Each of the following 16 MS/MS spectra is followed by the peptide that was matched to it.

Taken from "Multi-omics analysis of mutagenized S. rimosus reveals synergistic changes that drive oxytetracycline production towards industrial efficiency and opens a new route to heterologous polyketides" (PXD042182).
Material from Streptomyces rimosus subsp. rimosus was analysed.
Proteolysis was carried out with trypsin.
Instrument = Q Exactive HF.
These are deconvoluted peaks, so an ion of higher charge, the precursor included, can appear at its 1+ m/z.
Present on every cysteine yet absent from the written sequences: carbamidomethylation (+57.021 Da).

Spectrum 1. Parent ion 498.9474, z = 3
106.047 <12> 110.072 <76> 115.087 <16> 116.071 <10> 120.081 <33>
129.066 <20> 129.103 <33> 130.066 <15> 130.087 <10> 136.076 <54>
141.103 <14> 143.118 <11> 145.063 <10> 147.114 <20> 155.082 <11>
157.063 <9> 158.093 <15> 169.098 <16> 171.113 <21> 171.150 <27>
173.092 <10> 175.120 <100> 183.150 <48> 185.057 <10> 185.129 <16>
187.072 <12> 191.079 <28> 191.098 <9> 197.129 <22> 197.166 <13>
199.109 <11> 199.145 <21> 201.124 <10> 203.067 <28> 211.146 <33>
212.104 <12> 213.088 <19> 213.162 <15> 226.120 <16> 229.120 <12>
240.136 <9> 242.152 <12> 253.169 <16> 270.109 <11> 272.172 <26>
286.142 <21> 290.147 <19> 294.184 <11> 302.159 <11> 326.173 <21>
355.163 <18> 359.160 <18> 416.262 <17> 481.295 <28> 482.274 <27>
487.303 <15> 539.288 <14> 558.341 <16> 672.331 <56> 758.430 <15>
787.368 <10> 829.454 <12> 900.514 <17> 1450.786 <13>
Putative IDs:
1. VVPAADLAAEAAAVAR - fairly confident
Molecular formula: C65H111N19O21 | Calculated mass: 1493.8202 Da | Intensity explained: 18% | Taxon: Streptomyces rimosus
Peaks accounted for:
y1+: 175.120
y4+: 416.262
y5+: 487.303
y6+: 558.341
y8+: 758.430
y9+: 829.454
b2+: 199.145
y1-NH3+: 158.093
a2+: 171.150

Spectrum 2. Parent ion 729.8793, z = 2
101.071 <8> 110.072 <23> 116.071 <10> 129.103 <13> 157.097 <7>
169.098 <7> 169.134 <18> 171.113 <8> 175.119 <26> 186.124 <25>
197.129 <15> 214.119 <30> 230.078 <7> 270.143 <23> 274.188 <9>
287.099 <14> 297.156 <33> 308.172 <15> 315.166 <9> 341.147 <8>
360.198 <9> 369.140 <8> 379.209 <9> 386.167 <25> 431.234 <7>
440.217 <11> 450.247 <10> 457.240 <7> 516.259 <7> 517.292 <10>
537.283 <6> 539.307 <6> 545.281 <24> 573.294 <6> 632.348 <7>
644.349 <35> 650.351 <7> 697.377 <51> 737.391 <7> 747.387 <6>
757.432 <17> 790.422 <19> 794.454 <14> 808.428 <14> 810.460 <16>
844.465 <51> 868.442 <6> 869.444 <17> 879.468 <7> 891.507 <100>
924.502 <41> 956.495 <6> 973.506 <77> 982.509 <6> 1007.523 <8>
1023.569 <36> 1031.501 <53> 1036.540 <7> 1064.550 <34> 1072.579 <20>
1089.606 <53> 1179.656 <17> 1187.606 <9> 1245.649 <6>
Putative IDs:
1. VGNDVESIVNAGQR via the M+1 peak - fairly confident
Molecular formula: C59H100N20O23 | Calculated mass: 1456.7270 Da | Intensity explained: 29%
Peaks accounted for:
y1+: 175.119
y3+: 360.198
y4+: 431.234
y5+: 545.281
y6+: 644.349
y7+: 757.432
y8+: 844.465
y9+: 973.506
y10+: 1072.579
y11+: 1187.606
b2+: 157.097
b4+: 386.167
b4-NH3+: 369.140
a2+: 129.103
int GND: 287.099
imm(Q): 101.071

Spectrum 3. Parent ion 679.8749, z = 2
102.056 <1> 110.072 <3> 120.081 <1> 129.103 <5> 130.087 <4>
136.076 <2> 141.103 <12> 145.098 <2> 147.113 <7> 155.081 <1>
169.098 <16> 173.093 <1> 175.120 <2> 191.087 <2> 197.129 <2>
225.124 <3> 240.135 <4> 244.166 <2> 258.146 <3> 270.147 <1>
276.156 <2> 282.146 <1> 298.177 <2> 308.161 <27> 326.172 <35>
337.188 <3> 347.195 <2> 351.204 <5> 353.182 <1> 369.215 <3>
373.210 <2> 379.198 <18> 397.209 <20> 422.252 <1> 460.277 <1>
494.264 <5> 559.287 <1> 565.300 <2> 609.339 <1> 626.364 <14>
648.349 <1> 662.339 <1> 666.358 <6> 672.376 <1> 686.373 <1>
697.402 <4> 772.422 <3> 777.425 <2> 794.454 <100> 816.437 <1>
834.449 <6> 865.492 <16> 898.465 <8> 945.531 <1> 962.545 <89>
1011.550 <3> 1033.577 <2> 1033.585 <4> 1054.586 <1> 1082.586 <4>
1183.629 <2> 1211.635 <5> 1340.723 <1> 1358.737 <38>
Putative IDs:
1. [-17.0265]-QITAPAPAPRPEK - confident
Molecular formula: C61H99N17O18 | Calculated mass: 1357.7354 Da | Intensity explained: 79% | Taxon: Streptomyces rimosus
Peaks accounted for:
y1+: 147.113
y2+: 276.156
y3+: 373.210
y5+: 626.364
y6+: 697.402
y7+: 794.454
y8+: 865.492
y9+: 962.545
y10+: 1033.577
b2+: 225.124
b3+: 326.172
b4+: 397.209
b5+: 494.264
b6+: 565.300
y1-H2O+: 129.103
y1-NH3+: 130.087
y2-H2O+: 258.146
y5-NH3+: 609.339
y7-NH3+: 777.425
b3-H2O+: 308.161
b4-H2O+: 379.198
a2+: 197.129
a3+: 298.177
a4+: 369.215
int AP-CO: 141.103
int TA-CO: 145.098
int TA-H2O: 155.081
int AP: 169.098
int TA: 173.093
int APA: 240.135
int TAP: 270.147
int APAP: 337.188
int PAPR: 422.252
int PAPRPE: 648.349
imm(E): 102.056

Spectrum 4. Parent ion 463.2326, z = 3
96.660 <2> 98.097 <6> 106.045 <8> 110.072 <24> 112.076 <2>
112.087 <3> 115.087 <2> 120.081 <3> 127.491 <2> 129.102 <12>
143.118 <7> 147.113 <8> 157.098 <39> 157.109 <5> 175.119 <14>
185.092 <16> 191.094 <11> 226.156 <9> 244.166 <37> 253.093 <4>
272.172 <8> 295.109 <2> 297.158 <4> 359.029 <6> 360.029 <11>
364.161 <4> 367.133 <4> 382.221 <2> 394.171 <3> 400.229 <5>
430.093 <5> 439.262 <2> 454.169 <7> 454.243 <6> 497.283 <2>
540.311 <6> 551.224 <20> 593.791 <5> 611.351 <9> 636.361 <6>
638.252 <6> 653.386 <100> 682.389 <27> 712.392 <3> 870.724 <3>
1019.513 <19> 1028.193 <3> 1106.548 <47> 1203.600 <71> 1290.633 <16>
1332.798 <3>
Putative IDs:
1. PSPSGGHDPQRPR - confident
Molecular formula: C57H90N22O19 | Calculated mass: 1386.6753 Da | Intensity explained: 63% | Taxon: Streptomyces rimosus
Peaks accounted for:
y1+: 175.119
y2+: 272.172
y5+: 653.386
y9+: 1019.513
y10+: 1106.548
y11+: 1203.600
y12+: 1290.633
b2+: 185.092
y1-H2O+: 157.109
y5-NH3+: 636.361
y11-NH3++: 593.791
a2+: 157.098
int HD: 253.093
int PQR: 382.221
int PSGGHD: 551.224
imm(H): 110.072
imm(R-NH3): 112.087

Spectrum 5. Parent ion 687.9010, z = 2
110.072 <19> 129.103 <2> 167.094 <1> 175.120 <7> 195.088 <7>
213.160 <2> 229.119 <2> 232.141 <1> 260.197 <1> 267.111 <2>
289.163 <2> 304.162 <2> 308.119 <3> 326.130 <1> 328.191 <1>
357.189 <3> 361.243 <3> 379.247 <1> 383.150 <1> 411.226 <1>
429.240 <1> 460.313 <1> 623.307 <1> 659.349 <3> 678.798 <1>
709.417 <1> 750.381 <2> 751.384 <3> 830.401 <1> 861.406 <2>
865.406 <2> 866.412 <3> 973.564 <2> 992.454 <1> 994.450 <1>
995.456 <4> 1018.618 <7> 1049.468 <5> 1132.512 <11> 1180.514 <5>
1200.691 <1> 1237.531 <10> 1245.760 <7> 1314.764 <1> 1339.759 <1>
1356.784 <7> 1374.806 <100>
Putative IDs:
1. EARPVILGHVQR - fairly confident
Molecular formula: C60H103N21O16 | Calculated mass: 1373.7892 Da | Intensity explained: 58% | Taxon: Streptomyces rimosus
Peaks accounted for:
y1+: 175.120
y6+: 709.417
y9+: 1018.618
y11+: 1245.760
b3+: 357.189
b9+: 973.564
b11+: 1200.691
prec+: 1374.806
imm(H): 110.072

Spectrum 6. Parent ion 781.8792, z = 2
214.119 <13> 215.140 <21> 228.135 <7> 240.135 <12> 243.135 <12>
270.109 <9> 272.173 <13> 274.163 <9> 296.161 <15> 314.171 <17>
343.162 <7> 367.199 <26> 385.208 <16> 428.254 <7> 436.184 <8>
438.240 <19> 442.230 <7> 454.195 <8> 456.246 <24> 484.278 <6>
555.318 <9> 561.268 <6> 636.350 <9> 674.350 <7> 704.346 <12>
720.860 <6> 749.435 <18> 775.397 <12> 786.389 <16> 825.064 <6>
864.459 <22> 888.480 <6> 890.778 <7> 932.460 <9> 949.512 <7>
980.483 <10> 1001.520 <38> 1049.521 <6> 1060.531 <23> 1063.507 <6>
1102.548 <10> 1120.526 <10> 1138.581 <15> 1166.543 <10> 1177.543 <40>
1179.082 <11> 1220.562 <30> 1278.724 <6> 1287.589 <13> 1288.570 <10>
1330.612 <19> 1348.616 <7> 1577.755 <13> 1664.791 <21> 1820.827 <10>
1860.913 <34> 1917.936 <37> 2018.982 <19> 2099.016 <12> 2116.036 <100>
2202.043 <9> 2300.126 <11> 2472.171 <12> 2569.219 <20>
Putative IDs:
1. TLQCGDLTLDAEAR - fairly confident
Molecular formula: C63H107N19O25S | Calculated mass: 1561.7406 Da | Intensity explained: 13% | Taxon: Streptomyces rimosus
Peaks accounted for:
y5+: 561.268
y6+: 674.350
y7+: 775.397
y8+: 888.480
y10+: 1060.531
y11+: 1220.562
y12+: 1348.616
b2+: 215.140
y12-H2O+: 1330.612

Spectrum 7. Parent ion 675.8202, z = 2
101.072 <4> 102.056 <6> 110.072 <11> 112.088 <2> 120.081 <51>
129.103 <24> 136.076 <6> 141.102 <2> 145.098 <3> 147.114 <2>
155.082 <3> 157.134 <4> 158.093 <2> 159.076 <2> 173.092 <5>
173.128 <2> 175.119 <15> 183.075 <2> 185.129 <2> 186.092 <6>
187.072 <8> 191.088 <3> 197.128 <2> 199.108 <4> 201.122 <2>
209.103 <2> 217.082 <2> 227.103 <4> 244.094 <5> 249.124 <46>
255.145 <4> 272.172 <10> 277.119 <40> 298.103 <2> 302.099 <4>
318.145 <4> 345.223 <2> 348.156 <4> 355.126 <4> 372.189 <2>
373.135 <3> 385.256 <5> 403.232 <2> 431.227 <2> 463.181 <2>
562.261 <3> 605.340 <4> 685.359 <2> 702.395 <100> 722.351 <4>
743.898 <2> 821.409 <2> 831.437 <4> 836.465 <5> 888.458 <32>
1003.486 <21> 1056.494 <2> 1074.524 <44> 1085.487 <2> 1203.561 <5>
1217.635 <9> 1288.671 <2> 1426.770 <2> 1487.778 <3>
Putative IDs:
1. FEADGEPGYLPR - confident
Molecular formula: C61H87N15O20 | Calculated mass: 1349.6252 Da | Intensity explained: 78% | Taxon: Streptomyces rimosus
Peaks accounted for:
y1+: 175.119
y2+: 272.172
y3+: 385.256
y5+: 605.340
y6+: 702.395
y7+: 831.437
y8+: 888.458
y9+: 1003.486
y10+: 1074.524
y11+: 1203.561
b2+: 277.119
b3+: 348.156
b4+: 463.181
y1-NH3+: 158.093
y2-NH3+: 255.145
a2+: 249.124
int PG: 155.082
int AD-CO: 159.076
int AD: 187.072
int EP-CO: 199.108
int EP: 227.103
int ADG: 244.094
int DGE: 302.099
int PGY: 318.145
int EADG: 373.135
int PGYL: 431.227
imm(E): 102.056
imm(R-NH3): 112.088
imm(F): 120.081
imm(Y): 136.076

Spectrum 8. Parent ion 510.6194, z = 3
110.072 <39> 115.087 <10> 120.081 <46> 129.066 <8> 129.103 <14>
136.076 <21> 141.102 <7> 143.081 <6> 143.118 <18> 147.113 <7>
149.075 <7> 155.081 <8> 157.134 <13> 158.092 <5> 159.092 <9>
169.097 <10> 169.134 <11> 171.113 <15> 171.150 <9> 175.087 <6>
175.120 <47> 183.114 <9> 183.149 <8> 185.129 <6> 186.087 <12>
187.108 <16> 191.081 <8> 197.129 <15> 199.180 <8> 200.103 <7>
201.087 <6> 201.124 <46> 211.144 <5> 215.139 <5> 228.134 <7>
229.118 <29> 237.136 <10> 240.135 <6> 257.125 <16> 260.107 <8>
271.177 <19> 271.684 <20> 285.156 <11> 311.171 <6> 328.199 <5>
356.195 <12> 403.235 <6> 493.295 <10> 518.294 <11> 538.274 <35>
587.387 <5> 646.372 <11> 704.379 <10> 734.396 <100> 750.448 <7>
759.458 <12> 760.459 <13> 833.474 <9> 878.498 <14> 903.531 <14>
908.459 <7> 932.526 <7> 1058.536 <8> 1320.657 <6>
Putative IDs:
1. DLIAGQVVPVPHER - fairly confident
Molecular formula: C68H112N20O20 | Calculated mass: 1528.8362 Da | Intensity explained: 40% | Taxon: Streptomyces rimosus
Peaks accounted for:
y1+: 175.120
y4+: 538.274
y6+: 734.396
y7+: 833.474
y8+: 932.526
b2+: 229.118
y1-NH3+: 158.092
a2+: 201.124
int AGQ: 257.125
int GQV: 285.156
int AGQV: 356.195
imm(H): 110.072

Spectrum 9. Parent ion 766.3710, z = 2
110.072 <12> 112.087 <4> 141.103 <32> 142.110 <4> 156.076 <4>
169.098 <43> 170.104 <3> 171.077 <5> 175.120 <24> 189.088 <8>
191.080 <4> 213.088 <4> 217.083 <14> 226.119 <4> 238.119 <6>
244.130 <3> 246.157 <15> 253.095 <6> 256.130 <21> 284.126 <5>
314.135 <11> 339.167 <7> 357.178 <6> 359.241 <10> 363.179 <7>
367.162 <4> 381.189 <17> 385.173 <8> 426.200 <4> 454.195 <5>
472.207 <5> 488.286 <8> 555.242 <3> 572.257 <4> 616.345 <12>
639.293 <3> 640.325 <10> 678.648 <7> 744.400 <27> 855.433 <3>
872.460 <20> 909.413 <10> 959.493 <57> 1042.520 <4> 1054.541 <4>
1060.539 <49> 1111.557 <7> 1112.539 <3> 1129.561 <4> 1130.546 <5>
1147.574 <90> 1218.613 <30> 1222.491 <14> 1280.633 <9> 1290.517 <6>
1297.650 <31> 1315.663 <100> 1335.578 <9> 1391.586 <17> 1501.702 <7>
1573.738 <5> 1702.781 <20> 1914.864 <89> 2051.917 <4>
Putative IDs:
1. TDPASTSQQQEIAR - confident
Molecular formula: C61H102N20O26 | Calculated mass: 1530.7274 Da | Intensity explained: 68% | Taxon: Streptomyces rimosus
Peaks accounted for:
y1+: 175.120
y2+: 246.157
y3+: 359.241
y4+: 488.286
y5+: 616.345
y6+: 744.400
y7+: 872.460
y8+: 959.493
y9+: 1060.539
y10+: 1147.574
y11+: 1218.613
y12+: 1315.663
b2+: 217.083
b3+: 314.135
b4+: 385.173
b5+: 472.207
y7-NH3+: 855.433
y10-H2O+: 1129.561
y10-NH3+: 1130.546
y12-H2O+: 1297.650
b4-H2O+: 367.162
b5-H2O+: 454.195
b6-H2O+: 555.242
a2+: 189.088
a4+: 357.178
int PA-CO: 141.103
int PA: 169.098
int DP: 213.088
int PAS-H2O: 238.119
int PAS: 256.130
int DPA: 284.126
imm(R-NH3): 112.087

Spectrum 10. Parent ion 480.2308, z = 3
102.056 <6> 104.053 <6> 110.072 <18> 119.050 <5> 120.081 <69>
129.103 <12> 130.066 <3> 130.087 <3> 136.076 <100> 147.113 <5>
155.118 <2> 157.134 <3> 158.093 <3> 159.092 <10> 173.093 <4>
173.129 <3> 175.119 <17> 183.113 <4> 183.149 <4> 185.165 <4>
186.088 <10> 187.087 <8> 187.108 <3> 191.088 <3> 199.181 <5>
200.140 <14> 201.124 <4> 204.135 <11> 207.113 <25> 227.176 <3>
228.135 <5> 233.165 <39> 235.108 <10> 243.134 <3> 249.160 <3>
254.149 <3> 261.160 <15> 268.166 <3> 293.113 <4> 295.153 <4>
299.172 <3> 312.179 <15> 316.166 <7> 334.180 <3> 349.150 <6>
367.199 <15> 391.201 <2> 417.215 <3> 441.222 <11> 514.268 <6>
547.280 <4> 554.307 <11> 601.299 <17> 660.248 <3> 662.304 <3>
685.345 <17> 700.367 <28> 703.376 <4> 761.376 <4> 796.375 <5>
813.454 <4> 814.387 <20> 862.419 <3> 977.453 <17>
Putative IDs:
1. YANLYEMIEHR - confident
Molecular formula: C64H95N17O19S | Calculated mass: 1437.6711 Da | Intensity explained: 50% | Taxon: Streptomyces rimosus
Peaks accounted for:
y1+: 175.119
y2+: 312.179
y3+: 441.222
y4+: 554.307
y5+: 685.345
y6+: 814.387
y7+: 977.453
b2+: 235.108
b3+: 349.150
y1-NH3+: 158.093
y2-NH3+: 295.153
y6-H2O+: 796.375
a2+: 207.113
int AN: 186.088
int NL-CO: 200.140
int NL: 228.135
int IE: 243.134
int YE: 293.113
int ANL: 299.172
int NLY: 391.201
imm(E): 102.056
imm(M): 104.053
imm(H): 110.072
imm(Y): 136.076

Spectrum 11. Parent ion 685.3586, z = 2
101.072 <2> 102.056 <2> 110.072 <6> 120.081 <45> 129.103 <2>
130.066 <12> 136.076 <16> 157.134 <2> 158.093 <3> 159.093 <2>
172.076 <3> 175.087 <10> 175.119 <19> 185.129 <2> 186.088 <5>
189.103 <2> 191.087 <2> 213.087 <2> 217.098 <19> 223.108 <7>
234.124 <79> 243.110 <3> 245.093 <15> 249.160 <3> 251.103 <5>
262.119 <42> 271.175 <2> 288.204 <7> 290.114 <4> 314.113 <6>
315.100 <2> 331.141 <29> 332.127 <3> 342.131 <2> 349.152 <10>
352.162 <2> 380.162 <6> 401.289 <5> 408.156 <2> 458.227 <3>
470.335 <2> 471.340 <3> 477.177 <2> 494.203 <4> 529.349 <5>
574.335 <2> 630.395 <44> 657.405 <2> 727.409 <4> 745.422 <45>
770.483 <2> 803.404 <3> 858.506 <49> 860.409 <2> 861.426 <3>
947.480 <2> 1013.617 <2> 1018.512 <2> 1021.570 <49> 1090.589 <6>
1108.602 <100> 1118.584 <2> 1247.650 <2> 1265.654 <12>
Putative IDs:
1. NFSYLDTQLLR - confident
Molecular formula: C62H96N16O19 | Calculated mass: 1368.7038 Da | Intensity explained: 81% | Taxon: Streptomyces rimosus
Peaks accounted for:
y1+: 175.119
y2+: 288.204
y3+: 401.289
y4+: 529.349
y5+: 630.395
y6+: 745.422
y7+: 858.506
y8+: 1021.570
y9+: 1108.602
b2+: 262.119
b3+: 349.152
y1-NH3+: 158.093
y2-NH3+: 271.175
y6-H2O+: 727.409
y9-H2O+: 1090.589
b2-NH3+: 245.093
b3-H2O+: 331.141
b3-NH3+: 332.127
b4-H2O+: 494.203
a2+: 234.124
int SY-CO: 223.108
int SY: 251.103
int LDTQ: 458.227
imm(Q): 101.072
imm(F): 120.081
imm(Y): 136.076

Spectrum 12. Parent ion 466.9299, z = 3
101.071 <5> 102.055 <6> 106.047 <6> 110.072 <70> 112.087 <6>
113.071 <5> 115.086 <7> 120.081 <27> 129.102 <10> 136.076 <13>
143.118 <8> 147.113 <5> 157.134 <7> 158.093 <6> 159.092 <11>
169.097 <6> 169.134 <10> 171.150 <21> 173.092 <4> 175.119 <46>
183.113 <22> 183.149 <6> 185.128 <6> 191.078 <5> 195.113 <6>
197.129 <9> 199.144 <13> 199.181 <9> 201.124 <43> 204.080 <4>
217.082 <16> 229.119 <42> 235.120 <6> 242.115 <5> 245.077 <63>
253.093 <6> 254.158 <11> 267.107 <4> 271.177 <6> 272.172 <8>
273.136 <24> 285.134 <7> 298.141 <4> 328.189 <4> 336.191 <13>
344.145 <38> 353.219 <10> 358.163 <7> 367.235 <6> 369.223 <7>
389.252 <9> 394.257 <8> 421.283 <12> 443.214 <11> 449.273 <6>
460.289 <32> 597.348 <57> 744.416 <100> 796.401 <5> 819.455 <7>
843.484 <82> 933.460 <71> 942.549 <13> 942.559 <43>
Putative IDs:
1. IDEVVVFHALTR - confident
Molecular formula: C64H103N17O18 | Calculated mass: 1397.7667 Da | Intensity explained: 64% | Taxon: Streptomyces rimosus
Peaks accounted for:
y1+: 175.119
y3+: 389.252
y4+: 460.289
y5+: 597.348
y6+: 744.416
y7+: 843.484
y8+: 942.549
b2+: 229.119
b3+: 358.163
y1-NH3+: 158.093
a2+: 201.124
int AL-CO: 157.134
int VV-CO: 171.150
int AL: 185.128
int VV: 199.144
int DE-CO: 217.082
int DE: 245.077
int FH: 285.134
int EVV: 328.189
int DEV: 344.145
int DEVV: 443.214
imm(E): 102.055
imm(H): 110.072
imm(R-NH3): 112.087
imm(F): 120.081

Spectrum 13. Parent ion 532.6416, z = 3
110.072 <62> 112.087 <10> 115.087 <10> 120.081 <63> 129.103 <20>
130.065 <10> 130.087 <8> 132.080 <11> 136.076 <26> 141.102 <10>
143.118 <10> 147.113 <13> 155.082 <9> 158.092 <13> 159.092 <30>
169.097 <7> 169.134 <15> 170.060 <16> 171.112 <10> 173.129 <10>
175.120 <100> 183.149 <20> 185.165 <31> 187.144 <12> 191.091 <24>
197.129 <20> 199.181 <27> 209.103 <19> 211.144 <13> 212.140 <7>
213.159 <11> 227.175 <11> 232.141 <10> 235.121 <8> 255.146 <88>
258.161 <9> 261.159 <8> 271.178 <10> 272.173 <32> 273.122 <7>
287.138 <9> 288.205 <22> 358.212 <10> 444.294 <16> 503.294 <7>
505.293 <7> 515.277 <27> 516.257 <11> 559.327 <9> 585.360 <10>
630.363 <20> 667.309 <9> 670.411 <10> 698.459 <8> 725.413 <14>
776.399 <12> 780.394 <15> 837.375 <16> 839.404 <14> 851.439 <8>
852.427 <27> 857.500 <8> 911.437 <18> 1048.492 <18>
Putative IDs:
1. APGLLVQSTVADGLVR - fairly confident
Molecular formula: C70H122N20O22 | Calculated mass: 1594.9043 Da | Intensity explained: 16% | Taxon: Streptomyces rimosus
Peaks accounted for:
y1+: 175.120
y4+: 444.294
y5+: 559.327
y6+: 630.363
b2+: 169.097
y1-NH3+: 158.092
a2+: 141.102
imm(R-NH3): 112.087

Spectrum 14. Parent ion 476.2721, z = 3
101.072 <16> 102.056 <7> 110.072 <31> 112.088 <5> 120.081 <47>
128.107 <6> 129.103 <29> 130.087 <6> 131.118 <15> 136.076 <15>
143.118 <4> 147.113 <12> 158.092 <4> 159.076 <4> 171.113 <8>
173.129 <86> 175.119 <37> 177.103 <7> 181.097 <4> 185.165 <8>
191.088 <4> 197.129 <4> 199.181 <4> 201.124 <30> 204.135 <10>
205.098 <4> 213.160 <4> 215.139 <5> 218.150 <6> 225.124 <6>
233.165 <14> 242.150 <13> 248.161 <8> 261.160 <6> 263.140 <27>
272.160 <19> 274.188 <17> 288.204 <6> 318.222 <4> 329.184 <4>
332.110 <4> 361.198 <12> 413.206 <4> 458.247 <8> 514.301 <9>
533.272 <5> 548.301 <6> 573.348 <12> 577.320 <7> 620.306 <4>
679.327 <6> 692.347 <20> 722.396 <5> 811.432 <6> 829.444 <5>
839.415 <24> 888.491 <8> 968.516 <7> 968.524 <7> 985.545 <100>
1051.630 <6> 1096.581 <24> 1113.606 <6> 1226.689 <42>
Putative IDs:
1. TVLQPTVDELRR - confident
Molecular formula: C61H107N19O20 | Calculated mass: 1425.7940 Da | Intensity explained: 47% | Taxon: Streptomyces rimosus
Peaks accounted for:
y1+: 175.119
y4+: 573.348
y7+: 888.491
y8+: 985.545
y9+: 1113.606
y10+: 1226.689
b2+: 201.124
b10+: 1096.581
y1-NH3+: 158.092
y8-NH3+: 968.516
y9-H2O++: 548.301
a2+: 173.129
int VL-CO: 185.165
int VL: 213.160
int LQ: 242.150
int PTVD: 413.206
imm(Q): 101.072
imm(E): 102.056
imm(R-NH3): 112.088

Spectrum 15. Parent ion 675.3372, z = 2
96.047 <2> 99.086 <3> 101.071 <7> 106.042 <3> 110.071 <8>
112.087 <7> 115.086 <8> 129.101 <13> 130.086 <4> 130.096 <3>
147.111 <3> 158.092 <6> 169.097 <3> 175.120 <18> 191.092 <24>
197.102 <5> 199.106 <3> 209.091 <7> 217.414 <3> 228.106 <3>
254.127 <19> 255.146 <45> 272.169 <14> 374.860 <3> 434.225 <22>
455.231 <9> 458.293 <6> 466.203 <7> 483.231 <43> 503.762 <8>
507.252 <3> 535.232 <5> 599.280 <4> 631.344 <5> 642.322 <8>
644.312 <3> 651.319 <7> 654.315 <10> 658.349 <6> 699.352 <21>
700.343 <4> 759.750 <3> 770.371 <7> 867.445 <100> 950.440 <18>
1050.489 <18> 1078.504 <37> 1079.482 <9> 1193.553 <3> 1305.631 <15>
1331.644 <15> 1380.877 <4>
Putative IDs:
1. [-17.0265]-QTGGRPAGGGQQPR - fairly confident
Molecular formula: C54H88N22O19 | Calculated mass: 1348.6596 Da | Intensity explained: 60% | Taxon: Streptomyces rimosus
Peaks accounted for:
y1+: 175.120
y2+: 272.169
y6+: 642.322
y7+: 699.352
y9+: 867.445
y9++: 434.225
b5+: 483.231
b7+: 651.319
b11+: 950.440
b12+: 1078.504
y1-NH3+: 158.092
y2-NH3+: 255.146
y10-NH3++: 503.762
b5-NH3+: 466.203
int PA: 169.097
imm(Q): 101.071
imm(R-NH3): 112.087

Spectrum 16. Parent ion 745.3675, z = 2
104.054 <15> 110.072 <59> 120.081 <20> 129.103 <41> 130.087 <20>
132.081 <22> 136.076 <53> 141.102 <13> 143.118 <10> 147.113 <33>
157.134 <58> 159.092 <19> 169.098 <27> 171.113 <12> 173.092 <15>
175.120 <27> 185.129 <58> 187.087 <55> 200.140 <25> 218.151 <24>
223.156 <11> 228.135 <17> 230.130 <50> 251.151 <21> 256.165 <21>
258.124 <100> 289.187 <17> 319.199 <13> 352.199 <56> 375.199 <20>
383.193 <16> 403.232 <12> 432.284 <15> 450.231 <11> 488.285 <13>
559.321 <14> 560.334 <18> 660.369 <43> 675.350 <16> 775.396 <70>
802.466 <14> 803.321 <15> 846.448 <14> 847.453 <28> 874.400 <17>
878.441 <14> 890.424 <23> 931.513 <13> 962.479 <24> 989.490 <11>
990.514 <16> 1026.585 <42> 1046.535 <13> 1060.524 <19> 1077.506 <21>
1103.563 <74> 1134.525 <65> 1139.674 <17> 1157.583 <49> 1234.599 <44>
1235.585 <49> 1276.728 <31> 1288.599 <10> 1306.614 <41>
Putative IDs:
1. ALATGDDWTALAER - confident
Molecular formula: C64H100N18O23 | Calculated mass: 1488.7209 Da | Intensity explained: 16% | Taxon: Streptomyces rimosus
Peaks accounted for:
y1+: 175.120
y3+: 375.199
y4+: 488.285
y5+: 559.321
y6+: 660.369
y7+: 846.448
b2+: 185.129
b3+: 256.165
a2+: 157.134
imm(W): 159.092